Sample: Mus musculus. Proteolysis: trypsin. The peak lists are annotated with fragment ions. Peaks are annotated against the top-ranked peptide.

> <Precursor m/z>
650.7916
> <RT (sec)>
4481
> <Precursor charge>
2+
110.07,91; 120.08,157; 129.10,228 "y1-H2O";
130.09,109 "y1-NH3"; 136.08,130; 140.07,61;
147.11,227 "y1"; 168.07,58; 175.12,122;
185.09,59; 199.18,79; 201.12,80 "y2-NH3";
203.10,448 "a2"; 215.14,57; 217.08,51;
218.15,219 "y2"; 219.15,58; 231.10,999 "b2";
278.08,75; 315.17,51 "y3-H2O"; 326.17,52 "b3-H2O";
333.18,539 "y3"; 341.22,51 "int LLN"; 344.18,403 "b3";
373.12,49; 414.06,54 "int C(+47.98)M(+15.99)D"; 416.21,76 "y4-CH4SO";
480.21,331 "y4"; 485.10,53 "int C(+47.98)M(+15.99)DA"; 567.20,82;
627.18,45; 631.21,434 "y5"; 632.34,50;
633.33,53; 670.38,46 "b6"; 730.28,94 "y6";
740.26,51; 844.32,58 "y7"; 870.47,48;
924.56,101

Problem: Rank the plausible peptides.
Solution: {"TELLNVC(+47.98)M(+15.99)DAK": "90%"}